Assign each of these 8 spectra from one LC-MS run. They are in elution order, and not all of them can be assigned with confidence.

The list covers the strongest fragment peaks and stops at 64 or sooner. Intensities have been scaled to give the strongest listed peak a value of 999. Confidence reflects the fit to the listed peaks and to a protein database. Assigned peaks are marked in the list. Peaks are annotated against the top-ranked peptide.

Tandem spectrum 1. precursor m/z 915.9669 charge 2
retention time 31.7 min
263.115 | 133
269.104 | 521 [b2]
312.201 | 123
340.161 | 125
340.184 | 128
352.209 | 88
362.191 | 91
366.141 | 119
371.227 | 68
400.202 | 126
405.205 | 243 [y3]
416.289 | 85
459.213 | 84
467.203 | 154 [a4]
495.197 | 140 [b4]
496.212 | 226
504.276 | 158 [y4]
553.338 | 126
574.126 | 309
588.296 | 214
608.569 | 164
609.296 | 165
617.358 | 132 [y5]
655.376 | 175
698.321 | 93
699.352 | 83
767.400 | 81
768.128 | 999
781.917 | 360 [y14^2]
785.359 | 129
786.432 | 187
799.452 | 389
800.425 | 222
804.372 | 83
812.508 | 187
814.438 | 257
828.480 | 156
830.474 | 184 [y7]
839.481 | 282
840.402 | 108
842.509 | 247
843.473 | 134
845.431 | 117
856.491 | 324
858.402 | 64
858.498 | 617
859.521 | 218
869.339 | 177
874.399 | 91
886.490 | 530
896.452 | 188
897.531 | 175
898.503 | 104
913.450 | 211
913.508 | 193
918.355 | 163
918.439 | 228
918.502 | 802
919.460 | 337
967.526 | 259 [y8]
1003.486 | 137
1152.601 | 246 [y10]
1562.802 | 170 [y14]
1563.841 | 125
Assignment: MHPELANAHNVIVTER 99%
Elemental formula: C78H127N25O24S; Error: -0.8 ppm; Bond coverage: 8 of 15; Protein match: Desmoglein-1 (DSG1, Q02413); Precursor neutral mass: 1829.919 Da; Specificity: one end was not made by the enzyme; Order taken from the database: M1-H2, P3-E4, L5-A6, N7-A8, N10-V11, T14-R16

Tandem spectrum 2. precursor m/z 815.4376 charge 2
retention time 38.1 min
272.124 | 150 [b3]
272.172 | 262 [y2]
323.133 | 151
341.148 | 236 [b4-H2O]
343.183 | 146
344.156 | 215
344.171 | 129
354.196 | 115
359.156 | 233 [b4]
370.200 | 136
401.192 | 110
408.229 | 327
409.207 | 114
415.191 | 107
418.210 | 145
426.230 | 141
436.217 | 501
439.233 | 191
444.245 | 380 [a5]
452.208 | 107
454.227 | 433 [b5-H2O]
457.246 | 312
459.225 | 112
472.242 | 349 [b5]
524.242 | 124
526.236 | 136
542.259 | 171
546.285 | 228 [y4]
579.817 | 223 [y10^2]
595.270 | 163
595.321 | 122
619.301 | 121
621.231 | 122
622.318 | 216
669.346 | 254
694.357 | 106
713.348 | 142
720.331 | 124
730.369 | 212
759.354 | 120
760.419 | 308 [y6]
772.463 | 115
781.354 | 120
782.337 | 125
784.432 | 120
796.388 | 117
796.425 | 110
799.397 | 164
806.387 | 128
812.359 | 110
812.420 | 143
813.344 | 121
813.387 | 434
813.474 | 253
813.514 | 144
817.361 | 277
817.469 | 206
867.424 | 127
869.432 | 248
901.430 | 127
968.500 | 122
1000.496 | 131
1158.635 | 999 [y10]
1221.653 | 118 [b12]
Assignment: PSSSLPTSLTIHHPR 99%
Elemental formula: C71H116N22O22; Error: -1.7 ppm; Bond coverage: 7 of 14; Protein match: Desmoglein-1 (DSG1, Q02413); Precursor neutral mass: 1628.861 Da; Specificity: one end was not made by the enzyme; Order taken from the database: P1-S3, P6-L9, T10-I11, P14-R15

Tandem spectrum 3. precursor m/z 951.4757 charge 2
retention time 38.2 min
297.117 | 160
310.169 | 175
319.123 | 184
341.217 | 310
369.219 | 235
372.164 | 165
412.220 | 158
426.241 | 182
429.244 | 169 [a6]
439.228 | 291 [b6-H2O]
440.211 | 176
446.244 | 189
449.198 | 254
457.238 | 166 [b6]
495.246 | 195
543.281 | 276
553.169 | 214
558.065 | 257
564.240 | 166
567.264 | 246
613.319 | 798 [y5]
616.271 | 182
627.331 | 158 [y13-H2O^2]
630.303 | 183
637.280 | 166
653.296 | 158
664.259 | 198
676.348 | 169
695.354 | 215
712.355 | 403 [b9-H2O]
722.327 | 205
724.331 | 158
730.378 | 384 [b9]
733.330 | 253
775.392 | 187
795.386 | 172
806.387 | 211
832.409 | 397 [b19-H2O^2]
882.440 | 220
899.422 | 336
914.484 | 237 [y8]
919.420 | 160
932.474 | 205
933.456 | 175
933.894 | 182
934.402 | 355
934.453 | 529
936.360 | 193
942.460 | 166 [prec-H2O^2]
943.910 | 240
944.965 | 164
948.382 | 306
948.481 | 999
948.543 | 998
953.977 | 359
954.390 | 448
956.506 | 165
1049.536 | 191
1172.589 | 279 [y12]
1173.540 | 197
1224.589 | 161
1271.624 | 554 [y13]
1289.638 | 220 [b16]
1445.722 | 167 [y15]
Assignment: ATGGGLSSVGGGSSTIKYTTT 70%
Precursor neutral mass: 1900.937 Da

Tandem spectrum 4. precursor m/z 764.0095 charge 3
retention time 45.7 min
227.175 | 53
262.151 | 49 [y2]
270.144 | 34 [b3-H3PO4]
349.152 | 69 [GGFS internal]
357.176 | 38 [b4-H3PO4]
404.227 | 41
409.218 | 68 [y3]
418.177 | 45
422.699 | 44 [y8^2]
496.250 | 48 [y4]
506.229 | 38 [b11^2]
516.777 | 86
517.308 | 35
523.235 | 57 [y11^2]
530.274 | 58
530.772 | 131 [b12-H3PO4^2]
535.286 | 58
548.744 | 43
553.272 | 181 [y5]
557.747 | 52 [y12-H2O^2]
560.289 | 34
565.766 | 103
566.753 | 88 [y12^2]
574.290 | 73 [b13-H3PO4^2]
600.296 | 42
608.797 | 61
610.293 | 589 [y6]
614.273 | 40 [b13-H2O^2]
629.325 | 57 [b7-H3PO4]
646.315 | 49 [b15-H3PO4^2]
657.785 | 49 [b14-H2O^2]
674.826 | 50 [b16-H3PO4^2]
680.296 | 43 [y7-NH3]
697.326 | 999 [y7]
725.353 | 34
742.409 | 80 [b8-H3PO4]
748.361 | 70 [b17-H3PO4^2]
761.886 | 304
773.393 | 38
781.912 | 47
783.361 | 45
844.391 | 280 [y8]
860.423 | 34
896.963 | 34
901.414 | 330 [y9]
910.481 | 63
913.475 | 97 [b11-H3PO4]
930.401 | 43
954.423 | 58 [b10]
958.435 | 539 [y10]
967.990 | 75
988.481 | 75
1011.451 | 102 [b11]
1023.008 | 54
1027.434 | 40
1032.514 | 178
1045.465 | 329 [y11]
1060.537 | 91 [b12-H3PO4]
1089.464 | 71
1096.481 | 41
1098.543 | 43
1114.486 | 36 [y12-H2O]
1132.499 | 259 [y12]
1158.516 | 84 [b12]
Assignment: IS[+79.9663]SSKGSLGGGFSSGGFSGGSFSR 30%; alternatively ISS[+79.9663]SKGSLGGGFSSGGFSGGSFSR 25%; alternatively ISSSKGS[+79.9663]LGGGFSSGGFSGGSFSR 20%; alternatively ISSS[+79.9663]KGSLGGGFSSGGFSGGSFSR 20%
Too few site-determining ions to place the modification firmly.
Protein match: Keratin, type I cytoskeletal 10 (KRT10, P13645); Precursor neutral mass: 2289.007 Da

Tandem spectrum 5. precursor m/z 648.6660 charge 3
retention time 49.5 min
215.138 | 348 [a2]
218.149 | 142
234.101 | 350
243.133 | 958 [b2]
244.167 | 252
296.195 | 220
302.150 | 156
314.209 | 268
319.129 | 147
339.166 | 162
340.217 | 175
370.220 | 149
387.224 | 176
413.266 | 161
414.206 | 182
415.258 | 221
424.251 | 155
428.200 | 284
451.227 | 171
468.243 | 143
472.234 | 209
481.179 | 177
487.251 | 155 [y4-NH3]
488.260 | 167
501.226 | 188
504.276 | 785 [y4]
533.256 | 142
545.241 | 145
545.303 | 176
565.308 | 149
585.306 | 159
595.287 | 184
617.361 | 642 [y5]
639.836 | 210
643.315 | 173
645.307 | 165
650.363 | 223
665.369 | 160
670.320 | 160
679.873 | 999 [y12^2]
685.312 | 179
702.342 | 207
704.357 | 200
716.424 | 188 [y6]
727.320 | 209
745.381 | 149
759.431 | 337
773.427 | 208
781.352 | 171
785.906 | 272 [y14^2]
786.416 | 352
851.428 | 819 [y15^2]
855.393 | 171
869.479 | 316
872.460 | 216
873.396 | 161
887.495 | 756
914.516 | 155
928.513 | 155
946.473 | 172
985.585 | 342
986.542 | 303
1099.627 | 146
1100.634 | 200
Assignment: LEMPDLRDGSNVIVTER 90%
Elemental formula: C81H138N24O29S; Error: -1.1 ppm; Bond coverage: 6 of 16; Protein match: Desmoglein-1 (DSG1, Q02413); Precursor neutral mass: 1942.976 Da; Specificity: one end was not made by the enzyme; Order taken from the database: L1-E2, P4-D5, L6-N11, V14-R17

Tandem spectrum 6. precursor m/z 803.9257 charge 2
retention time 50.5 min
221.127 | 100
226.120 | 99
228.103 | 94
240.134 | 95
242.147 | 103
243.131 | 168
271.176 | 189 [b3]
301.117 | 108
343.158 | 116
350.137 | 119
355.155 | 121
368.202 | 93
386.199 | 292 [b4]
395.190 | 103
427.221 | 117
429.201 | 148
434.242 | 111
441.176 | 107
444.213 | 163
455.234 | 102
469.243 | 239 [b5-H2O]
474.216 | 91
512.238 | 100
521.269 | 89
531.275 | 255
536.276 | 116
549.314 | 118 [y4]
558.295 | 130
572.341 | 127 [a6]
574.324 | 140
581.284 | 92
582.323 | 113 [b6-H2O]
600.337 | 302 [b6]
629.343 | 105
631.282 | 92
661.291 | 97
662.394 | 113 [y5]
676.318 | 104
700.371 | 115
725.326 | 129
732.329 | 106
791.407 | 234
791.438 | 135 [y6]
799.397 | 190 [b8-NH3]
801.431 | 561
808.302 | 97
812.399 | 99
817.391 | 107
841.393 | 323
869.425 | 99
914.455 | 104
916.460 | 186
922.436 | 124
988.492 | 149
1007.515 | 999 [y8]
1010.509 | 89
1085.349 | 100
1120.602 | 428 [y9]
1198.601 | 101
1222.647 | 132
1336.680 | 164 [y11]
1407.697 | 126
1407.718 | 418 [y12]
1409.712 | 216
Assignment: AKADTLTDEINFLR 99%
Elemental formula: C70H115N19O24; Error: +0.4 ppm; Bond coverage: 8 of 13; Precursor neutral mass: 1605.837 Da; Specificity: one end was not made by the enzyme; Order taken from the database: A1-K2, T7-D8, N11-R14

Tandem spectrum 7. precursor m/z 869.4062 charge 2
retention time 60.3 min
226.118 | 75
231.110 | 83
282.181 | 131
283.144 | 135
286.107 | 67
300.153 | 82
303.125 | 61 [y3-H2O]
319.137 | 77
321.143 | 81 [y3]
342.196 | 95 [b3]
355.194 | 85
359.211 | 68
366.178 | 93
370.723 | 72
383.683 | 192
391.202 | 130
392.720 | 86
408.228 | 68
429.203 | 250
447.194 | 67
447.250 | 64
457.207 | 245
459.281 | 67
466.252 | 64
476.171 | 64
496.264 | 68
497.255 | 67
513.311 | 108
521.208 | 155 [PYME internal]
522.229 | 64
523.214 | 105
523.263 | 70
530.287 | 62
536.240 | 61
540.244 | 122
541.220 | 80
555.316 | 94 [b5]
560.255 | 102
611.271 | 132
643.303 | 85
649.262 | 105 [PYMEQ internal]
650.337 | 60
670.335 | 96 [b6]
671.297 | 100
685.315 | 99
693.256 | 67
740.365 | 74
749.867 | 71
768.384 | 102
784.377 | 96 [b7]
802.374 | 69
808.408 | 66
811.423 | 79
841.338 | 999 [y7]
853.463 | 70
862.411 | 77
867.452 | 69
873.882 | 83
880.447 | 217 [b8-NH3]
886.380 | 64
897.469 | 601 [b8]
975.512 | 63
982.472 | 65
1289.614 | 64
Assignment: ILDVNDNIPYMEQSS 65%
Precursor neutral mass: 1736.798 Da

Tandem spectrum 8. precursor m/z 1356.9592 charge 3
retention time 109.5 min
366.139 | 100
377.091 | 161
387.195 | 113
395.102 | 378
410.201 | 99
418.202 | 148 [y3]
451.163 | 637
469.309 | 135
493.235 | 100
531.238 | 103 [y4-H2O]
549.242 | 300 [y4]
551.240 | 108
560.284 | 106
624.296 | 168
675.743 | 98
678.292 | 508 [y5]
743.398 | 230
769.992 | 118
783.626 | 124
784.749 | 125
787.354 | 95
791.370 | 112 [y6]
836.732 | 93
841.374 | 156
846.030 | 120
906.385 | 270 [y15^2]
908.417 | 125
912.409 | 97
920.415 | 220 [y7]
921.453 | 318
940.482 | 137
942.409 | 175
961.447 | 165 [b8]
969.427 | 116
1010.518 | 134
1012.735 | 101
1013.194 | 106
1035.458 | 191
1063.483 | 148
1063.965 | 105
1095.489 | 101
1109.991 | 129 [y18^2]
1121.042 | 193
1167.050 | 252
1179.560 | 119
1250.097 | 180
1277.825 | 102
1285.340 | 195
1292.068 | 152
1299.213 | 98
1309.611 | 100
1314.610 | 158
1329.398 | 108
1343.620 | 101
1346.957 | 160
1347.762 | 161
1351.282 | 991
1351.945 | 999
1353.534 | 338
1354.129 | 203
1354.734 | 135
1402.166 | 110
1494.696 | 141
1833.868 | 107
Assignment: VIDLDEEFSANWM[+15.9949]AVIFFISGNEGNWFEIEMNER picked at isotope +1 50%; alternatively VIDLDEEFSANWMAVIFFISGNEGNW[+15.9949]FEIEMNER picked at isotope +1 5%
Too few site-determining ions to place the modification firmly.
Precursor neutral mass: 4067.856 Da (M+1 peak)

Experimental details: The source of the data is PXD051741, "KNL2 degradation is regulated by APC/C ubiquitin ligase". The sample derives from Arabidopsis thaliana. Sample details: extract: IgG bead affinity purification, in-gel tryptic digest. enzyme=trypsin. Recorded on maXis.